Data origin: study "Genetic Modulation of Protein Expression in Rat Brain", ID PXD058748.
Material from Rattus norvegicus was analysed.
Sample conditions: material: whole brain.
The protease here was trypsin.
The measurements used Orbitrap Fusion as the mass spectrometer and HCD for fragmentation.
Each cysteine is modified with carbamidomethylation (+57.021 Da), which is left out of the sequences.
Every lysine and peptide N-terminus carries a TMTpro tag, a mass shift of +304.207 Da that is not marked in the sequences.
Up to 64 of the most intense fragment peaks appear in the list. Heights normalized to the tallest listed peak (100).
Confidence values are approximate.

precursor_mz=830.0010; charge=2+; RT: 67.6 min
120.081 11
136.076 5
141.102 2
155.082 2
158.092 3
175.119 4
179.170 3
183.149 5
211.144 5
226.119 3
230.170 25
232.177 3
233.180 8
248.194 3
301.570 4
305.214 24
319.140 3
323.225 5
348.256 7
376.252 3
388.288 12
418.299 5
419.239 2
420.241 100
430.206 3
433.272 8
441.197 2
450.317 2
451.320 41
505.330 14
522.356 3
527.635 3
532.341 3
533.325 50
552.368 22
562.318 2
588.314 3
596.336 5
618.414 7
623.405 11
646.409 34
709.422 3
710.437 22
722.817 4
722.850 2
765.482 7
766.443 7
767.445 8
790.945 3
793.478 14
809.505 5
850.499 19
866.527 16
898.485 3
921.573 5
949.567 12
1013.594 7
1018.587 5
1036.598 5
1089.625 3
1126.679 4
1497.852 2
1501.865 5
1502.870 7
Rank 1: DILFGVSATK (prob. 0.99)
Modified residues: only the fixed ones
Calculated monoisotopic mass: 1657.9900 Da
Error: -1.5 ppm
Bond coverage: 9 of 9
Observed mass: 1657.987 Da
Stretches of unproven order: none
Identified fragments: 120.081 (F immonium); 305.214 (intact tag); 420.241 (b(1)); 451.320 (y(1)); 505.330 (a(2)); 533.325 (b(2)); 552.368 (y(2)); 618.414 (a(3)); 623.405 (y(3)); 646.409 (b(3)); 710.437 (y(4)); 765.482 (a(4)); 793.478 (b(4)); 809.505 (y(5)); 850.499 (b(5)); 866.527 (y(6)); 921.573 (a(6)); 949.567 (b(6)); 1013.594 (y(7)); 1018.587 (b(7)-H2O); 1036.598 (b(7)); 1089.625 (b(8)-H2O); 1126.679 (y(8))